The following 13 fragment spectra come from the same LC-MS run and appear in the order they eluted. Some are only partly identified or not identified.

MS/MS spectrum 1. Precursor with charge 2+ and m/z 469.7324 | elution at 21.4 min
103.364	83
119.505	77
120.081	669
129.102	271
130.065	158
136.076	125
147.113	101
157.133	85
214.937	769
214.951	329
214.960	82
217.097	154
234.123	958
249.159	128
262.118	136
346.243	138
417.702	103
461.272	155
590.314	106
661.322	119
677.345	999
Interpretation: NFSEDKAK - 0.95
PTMs: none | Matched intensity: 62% | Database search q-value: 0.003
Peak annotations: 677.345 y6; 234.123 a2; 120.081 immonium F; 129.102 y1-H2O; 461.272 y4; 346.243 y3; 262.118 b2; 590.314 y5; 147.113 y1

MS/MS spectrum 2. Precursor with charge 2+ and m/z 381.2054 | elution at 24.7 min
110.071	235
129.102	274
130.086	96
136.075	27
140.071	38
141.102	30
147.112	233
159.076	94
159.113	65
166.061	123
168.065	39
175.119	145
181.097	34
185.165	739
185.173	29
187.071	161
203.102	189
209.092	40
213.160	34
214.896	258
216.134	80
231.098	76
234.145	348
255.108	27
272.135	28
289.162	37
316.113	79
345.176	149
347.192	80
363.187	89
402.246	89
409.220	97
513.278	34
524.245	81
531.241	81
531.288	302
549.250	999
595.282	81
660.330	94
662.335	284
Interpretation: VIGEESK - 0.90
PTMs: none | Matched intensity: 62% | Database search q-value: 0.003
Peak annotations: 549.250 y5; 185.165 a2; 234.145 y2; 662.335 y6; 129.102 y1-H2O; 147.112 y1; 187.071 internal GE; 345.176 y3-H2O; 130.086 y1-NH3; 159.076 internal GE-CO; 363.187 y3; 531.241 y5-H2O; 216.134 y2-H2O; 316.113 internal GEE; 213.160 b2

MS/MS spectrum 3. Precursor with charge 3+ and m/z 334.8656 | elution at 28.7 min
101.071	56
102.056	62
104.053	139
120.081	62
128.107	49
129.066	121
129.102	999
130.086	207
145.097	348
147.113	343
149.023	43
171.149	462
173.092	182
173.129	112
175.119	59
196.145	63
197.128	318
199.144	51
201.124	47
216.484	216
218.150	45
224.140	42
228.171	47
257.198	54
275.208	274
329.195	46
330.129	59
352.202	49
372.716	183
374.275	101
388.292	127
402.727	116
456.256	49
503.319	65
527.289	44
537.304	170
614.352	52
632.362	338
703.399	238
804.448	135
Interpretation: KIEEDLKK - 0.98
PTMs: none | Matched intensity: 42% | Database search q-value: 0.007
Peak annotations: 129.102 y1-H2O; 147.113 y1; 632.362 y5; 275.208 y2; 130.086 y1-NH3; 388.292 y3; 503.319 y4; 102.056 immonium E; 257.198 y2-H2O; 614.352 y5-H2O; 329.195 prec-NH3^3

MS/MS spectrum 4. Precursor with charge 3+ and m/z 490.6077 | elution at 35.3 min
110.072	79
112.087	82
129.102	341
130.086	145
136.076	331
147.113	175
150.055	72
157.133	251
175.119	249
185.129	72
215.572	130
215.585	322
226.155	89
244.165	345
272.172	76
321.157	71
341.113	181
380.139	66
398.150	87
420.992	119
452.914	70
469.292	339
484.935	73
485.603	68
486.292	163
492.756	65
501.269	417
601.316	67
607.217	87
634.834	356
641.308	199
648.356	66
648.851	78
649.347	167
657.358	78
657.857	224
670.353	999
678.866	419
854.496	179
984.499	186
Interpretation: IAQRPFGGQSRPR - 0.90
PTMs: none | Matched intensity: 49% | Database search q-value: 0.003
Peak annotations: 670.353 y12-NH3^2; 678.866 y12^2; 501.269 y9^2; 634.834 y11-NH3^2; 469.292 b4; 157.133 a2; 175.119 y1; 984.499 y9-NH3; 112.087 immonium R-NH3; 272.172 y2; 484.935 prec-NH3^3; 185.129 b2; 452.914 y12^3; 648.356 b12^2; 492.756 y9-NH3^2

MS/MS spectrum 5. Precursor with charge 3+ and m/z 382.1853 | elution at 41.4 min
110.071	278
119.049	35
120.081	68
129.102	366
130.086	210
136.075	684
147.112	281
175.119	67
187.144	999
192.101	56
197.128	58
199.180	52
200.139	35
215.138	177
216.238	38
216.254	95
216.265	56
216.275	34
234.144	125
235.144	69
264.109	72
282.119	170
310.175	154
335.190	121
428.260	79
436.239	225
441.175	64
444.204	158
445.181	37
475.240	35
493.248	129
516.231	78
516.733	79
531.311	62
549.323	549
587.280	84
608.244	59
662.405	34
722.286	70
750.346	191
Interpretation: ISGHYYNYK - 0.98
PTMs: none | Matched intensity: 47% | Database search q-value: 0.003
Peak annotations: 136.075 immonium Y; 129.102 y1-H2O; 147.112 y1; 110.071 immonium H; 130.086 y1-NH3; 750.346 y5; 282.119 internal SGH; 444.204 y6^2; 310.175 y2; 587.280 y4; 516.733 y8^2+i; 516.231 y8^2; 264.109 internal SGH-H2O; 441.175 internal YYN; 445.181 internal SGHY

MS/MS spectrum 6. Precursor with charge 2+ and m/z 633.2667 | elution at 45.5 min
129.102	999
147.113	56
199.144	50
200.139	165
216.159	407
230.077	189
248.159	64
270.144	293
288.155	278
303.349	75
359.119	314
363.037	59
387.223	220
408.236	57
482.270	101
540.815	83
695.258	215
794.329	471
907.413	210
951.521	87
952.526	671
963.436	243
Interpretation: DNEIVC[Carbamidomethyl]EC[Carbamidomethyl]AR - 0.90
PTMs: carbamidomethylation on C6 and carbamidomethylation on C8 | Matched intensity: 26% | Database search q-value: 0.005
Peak annotations: 794.329 y6; 359.119 b3; 695.258 y5; 907.413 y7; 230.077 b2

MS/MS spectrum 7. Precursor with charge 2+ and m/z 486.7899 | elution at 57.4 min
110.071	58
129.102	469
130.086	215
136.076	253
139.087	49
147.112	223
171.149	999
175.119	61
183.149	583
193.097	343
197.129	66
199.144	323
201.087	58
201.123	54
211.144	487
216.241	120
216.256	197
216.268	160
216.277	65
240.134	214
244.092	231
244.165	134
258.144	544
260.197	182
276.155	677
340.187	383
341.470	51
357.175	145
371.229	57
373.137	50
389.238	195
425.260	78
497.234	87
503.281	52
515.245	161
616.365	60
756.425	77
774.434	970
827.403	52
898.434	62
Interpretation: VVGTINEIK - 0.98
PTMs: none | Matched intensity: 51% | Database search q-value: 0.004
Peak annotations: 171.149 a2; 774.434 y7; 258.144 internal VGT; 129.102 y1-H2O; 199.144 b2; 147.112 y1; 130.086 y1-NH3; 240.134 internal VGT-H2O; 389.238 y3; 260.197 y2; 357.175 internal INE; 756.425 y7-H2O; 616.365 y5; 371.229 y3-H2O; 503.281 y4

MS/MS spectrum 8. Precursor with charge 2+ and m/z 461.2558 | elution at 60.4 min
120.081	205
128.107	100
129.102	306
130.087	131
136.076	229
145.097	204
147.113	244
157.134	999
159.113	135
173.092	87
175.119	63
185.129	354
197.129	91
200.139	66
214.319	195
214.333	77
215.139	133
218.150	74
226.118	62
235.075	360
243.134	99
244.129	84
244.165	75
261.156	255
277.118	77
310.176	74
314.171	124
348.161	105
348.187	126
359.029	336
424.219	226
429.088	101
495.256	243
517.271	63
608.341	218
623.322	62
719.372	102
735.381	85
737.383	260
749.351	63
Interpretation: ALEIAYNK - 0.98
PTMs: none | Matched intensity: 58% | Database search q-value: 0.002
Peak annotations: 157.134 a2; 185.129 b2; 129.102 y1-H2O; 737.383 y6; 261.156 y2; 147.113 y1; 495.256 y4; 136.076 immonium Y; 424.219 y3; 608.341 y5; 215.139 internal LE-CO; 130.087 y1-NH3; 314.171 b3; 719.372 y6-H2O; 243.134 internal LE; 244.129 y2-NH3

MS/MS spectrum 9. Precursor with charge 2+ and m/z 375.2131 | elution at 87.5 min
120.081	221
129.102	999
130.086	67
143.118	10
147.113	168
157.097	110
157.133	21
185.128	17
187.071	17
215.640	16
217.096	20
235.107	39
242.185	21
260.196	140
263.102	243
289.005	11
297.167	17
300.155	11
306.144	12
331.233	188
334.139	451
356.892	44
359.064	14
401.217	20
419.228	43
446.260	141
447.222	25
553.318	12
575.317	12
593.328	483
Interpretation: GVFDALK - 0.90
PTMs: none | Matched intensity: 94% | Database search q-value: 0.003
Peak annotations: 129.102 a2; 593.328 y5; 334.139 internal FDA; 263.102 internal FD; 120.081 immonium F; 331.233 y3; 147.113 y1; 446.260 y4; 260.196 y2; 157.097 b2; 130.086 y1-NH3; 235.107 internal FD-CO; 447.222 internal FDAL; 242.185 y2-H2O; 157.133 internal AL-CO; 187.071 internal DA; 297.167 y5^2; 185.128 internal AL; 575.317 y5-H2O; 300.155 internal DAL

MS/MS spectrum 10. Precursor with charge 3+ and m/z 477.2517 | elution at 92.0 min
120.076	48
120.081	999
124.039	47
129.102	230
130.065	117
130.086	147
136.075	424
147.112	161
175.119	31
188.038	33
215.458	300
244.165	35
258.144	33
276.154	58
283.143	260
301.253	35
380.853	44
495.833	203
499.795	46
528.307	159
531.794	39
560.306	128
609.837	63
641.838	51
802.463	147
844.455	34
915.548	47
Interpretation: FYGM[Oxidation]IGKDLIEK - 0.99
PTMs: oxidation on M4 | Matched intensity: 76% | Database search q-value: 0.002
Peak annotations: 120.081 immonium F; 136.075 immonium Y; 283.143 a2; 129.102 y1-H2O; 147.112 y1; 528.307 y10-CH4SO^2; 802.463 y7; 130.086 y1-NH3; 560.306 y10^2; 609.837 y11-CH4SO^2; 276.154 y2; 641.838 y11^2; 915.548 y8; 499.795 y9-CH4SO^2; 531.794 y9^2; 258.144 y2-H2O

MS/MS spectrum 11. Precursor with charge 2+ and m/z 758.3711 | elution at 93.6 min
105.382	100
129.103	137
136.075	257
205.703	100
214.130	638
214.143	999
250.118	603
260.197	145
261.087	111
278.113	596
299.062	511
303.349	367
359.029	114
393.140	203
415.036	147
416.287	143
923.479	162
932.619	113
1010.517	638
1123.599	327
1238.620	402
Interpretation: unknown

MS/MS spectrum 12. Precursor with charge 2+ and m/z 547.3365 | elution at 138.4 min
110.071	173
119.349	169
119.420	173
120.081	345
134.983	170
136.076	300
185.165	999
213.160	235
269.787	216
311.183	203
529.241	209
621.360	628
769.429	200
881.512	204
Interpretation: LVLFPLTYK - 0.50; alternatively anything else - 0.50
Peak annotations: 185.165 a2; 621.360 y5; 120.081 immonium F; 136.076 immonium Y; 213.160 b2; 881.512 y7; 311.183 y5^2

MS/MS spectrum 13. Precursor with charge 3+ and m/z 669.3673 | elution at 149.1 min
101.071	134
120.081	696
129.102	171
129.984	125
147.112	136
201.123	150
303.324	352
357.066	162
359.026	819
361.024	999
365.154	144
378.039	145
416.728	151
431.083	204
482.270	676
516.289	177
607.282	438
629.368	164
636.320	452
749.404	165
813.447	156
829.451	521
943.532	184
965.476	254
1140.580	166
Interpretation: HVWVNITDVLSFLPHTK - 0.90
PTMs: none | Matched intensity: 42% | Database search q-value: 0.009
Peak annotations: 120.081 immonium F; 482.270 y4; 829.451 y7; 636.320 b5; 965.476 b8; 129.102 y1-H2O; 749.404 b6; 416.728 b7-H2O^2; 147.112 y1

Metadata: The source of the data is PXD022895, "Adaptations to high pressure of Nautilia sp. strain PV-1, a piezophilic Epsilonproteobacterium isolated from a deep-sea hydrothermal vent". Sample source (organism): Nautilia sp. PV-1. Conditions of this sample: strain: PV-1; material: cells; genome: NZ_CP026530. Digest: trypsin. Instrument | Q Exactive HF.